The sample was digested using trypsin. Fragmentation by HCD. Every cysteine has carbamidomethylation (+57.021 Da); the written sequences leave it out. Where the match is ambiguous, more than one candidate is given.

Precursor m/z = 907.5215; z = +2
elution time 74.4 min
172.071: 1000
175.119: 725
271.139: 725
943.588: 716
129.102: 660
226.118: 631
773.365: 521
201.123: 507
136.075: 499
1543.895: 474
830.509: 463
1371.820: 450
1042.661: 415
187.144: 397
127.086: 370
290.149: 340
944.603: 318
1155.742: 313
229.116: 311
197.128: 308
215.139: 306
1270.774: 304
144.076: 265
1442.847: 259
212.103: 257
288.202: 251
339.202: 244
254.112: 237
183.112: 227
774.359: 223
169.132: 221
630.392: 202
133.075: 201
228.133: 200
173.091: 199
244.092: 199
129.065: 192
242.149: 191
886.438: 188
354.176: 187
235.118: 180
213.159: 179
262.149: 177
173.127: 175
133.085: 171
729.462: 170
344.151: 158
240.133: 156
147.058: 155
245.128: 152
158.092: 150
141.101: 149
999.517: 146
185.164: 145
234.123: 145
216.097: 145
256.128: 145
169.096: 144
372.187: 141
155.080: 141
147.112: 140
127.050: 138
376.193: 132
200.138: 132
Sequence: NGVTATDLVLTVTQILR
Estimated probability: 99%
Could also be: none found
Modifications: none; Formula: C79H140N22O26; Calculated mass: 1813.0309 Da; Intensity explained: 57%; Backbone bonds with an ion: 13 of 16; Measured neutral mass: 1813.028 Da
Assignments:
172.071: 1000 [b2]
175.119: 725 [y1]
271.139: 725 [b3]
943.588: 716 [y8]
129.102: 660 [n/a]
226.118: 631 [n/a]
773.365: 521 [n/a]
201.123: 507 [internal VT]
136.075: 499 [n/a]
1543.895: 474 [y14]
830.509: 463 [y7]
1371.820: 450 [y12]
1042.661: 415 [y9]
187.144: 397 [internal LT-CO]
127.086: 370 [n/a]
290.149: 340 [n/a]
944.603: 318 [n/a]
1155.742: 313 [y10]
229.116: 311 [internal DL]
197.128: 308 [internal LT-H2O]
215.139: 306 [internal LT]
1270.774: 304 [y11]
144.076: 265 [a2]
1442.847: 259 [y13]
212.103: 257 [n/a]
288.202: 251 [y2]
339.202: 244 [n/a]
254.112: 237 [b3-NH3]
183.112: 227 [internal VT-H2O]
774.359: 223 [n/a]
169.132: 221 [n/a]
630.392: 202 [y5]
133.075: 201 [n/a]
228.133: 200 [n/a]
173.091: 199 [internal TA]
244.092: 199 [n/a]
129.065: 192 [n/a]
242.149: 191 [internal QI]
886.438: 188 [n/a]
354.176: 187 [b4-H2O]
235.118: 180 [n/a]
213.159: 179 [internal LV]
262.149: 177 [n/a]
173.127: 175 [internal VT-CO]
133.085: 171 [n/a]
729.462: 170 [y6]
344.151: 158 [n/a]
240.133: 156 [n/a]
147.058: 155 [n/a]
245.128: 152 [n/a]
158.092: 150 [y1-NH3]
141.101: 149 [n/a]
999.517: 146 [n/a]
185.164: 145 [internal LV-CO]
234.123: 145 [n/a]
216.097: 145 [n/a]
256.128: 145 [n/a]
169.096: 144 [n/a]
372.187: 141 [b4]
155.080: 141 [internal TA-H2O]
147.112: 140 [n/a]
127.050: 138 [n/a]
376.193: 132 [n/a]
200.138: 132 [n/a]